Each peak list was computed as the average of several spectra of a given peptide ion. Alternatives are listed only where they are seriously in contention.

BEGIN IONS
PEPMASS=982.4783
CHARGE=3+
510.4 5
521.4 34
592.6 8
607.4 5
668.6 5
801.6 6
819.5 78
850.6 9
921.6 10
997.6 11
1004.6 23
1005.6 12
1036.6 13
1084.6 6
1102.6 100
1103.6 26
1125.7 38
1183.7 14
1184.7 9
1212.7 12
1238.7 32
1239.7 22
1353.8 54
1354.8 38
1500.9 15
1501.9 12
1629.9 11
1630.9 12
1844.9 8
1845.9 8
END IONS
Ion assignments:
521.4  y5
1004.6  y9
1125.7  b10
1238.7  b11
1353.8  b12
1500.9  b13
1629.9  b14
1844.9  b16
801.6  y8-17
1084.6  y10-17
668.6  b12-18^2
1212.7  y11-17 or y21-18^2
1005.6  y9 iso1
1239.7  b11 iso1
1354.8  b12 iso1
1501.9  b13 iso1
1630.9  b14 iso1
1845.9  b16 iso1
Assignment: GIFDAILHEEIDFESQPWPSISESAK (fairly high, 90%)
PTMs: none
Molecular formula: C134H197N31O44
Calculated mass: 2944.4131 Da
Matched intensity: 55%
Backbone bonds with an ion: 8 of 25
Protein match: Calcium-dependent protein kinase 2 (CPK2, P49101)
Position in protein: 272-297

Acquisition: organism=Zea mays. The fragmentation method was HCD. Expect fragment mass errors of up to 0.5 m/z.